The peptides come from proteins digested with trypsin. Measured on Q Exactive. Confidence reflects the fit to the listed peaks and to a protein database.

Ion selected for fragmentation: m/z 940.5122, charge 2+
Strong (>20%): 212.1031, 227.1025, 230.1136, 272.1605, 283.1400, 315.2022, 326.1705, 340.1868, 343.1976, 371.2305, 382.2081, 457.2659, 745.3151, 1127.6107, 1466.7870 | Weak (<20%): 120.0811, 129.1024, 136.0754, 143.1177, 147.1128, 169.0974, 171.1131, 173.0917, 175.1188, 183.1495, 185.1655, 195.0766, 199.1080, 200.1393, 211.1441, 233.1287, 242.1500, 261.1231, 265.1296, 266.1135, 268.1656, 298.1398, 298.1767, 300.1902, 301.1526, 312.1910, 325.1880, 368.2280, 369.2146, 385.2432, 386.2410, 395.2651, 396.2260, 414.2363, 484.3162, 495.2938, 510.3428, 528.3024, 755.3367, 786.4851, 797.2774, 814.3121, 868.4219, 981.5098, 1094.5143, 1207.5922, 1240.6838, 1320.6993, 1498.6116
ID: ATGLAPEIPEDLYHLIK (firm, 99%)
Molecular formula: C87H138N20O26
Precursor error: +0.4 ppm
Explained intensity: 42%
Bond coverage: 9 of 16
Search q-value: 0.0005
Residues whose order the peaks leave open: A1-T2, P6-E7, P9-D11, L12-Y13, H14-I16
Annotation: y1 (147.1128), y4 (510.3428), y6 (786.4851), y9 (1127.6107), y10 (1240.6838), y12 (1466.7870), b2 (173.0917), b3 (230.1136), b4 (343.1976), b5 (414.2363), y1-H2O (129.1024), b3-H2O (212.1031), b4-H2O (325.1880), b5-H2O (396.2260), a4 (315.2022), a5 (386.2410), internal-GLA (242.1500), internal-TGL (272.1605), internal-APE (298.1398), internal-PEI (340.1868), internal-PEDLYH (755.3367), immonium Y (136.0754)